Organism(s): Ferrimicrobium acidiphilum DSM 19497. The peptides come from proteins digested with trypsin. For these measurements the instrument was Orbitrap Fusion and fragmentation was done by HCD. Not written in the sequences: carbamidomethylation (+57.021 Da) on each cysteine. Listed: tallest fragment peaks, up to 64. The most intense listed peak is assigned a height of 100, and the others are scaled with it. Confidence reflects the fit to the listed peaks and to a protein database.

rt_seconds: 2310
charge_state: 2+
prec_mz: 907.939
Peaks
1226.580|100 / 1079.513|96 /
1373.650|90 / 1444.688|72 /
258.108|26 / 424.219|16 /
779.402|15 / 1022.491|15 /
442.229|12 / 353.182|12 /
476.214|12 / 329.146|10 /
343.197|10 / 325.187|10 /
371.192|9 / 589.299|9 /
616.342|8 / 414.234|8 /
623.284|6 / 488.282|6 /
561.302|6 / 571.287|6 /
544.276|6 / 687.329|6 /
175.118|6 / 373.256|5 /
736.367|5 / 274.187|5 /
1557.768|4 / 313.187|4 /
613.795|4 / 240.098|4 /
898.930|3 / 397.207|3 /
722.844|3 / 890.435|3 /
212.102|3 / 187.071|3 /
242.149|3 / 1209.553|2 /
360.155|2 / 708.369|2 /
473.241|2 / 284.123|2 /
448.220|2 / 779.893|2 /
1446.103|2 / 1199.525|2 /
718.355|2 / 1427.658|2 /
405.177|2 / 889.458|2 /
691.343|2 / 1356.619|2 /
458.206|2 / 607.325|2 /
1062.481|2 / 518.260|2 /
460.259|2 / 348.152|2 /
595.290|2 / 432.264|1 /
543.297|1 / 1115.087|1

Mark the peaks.
175.118 y1 | 274.187 y2 | 373.256 y3 | 488.282 y4 | 616.342 y5 | 779.402 y6 | 1022.491 y8 | 1079.513 y9 | 1226.580 y10 | 613.795 y10++ | 1373.650 y11 | 687.329 y11++ | 1444.688 y12 | 722.844 y12++ | 1557.768 y13 | 187.071 b2 | 258.108 b3 | 371.192 b4 | 442.229 b5 | 589.299 b6 | 736.367 b7 | 1199.525 b11 | 889.458 y7-H2O | 890.435 y7-NH3 | 1062.481 y9-NH3 | 1209.553 y10-NH3 | 1356.619 y11-NH3 | 1427.658 y12-NH3 | 240.098 b3-H2O | 353.182 b4-H2O | 424.219 b5-H2O | 571.287 b6-H2O | 718.355 b7-H2O | 343.197 a4 | 414.234 a5 | 561.302 a6 | 708.369 a7 | 898.930 precursor-H2O++ | 242.149 internal GAI | 313.187 internal GAIA

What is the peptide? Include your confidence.
EGAIAFFGDQYQDVVR (prob. 99%)

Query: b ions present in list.
b2, b3, b4, b5, b6, b7 and b11.

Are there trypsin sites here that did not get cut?
It has none.

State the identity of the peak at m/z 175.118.
m/z: 175.118 | Ion: y1 | Description: the last residue (R), charge 1+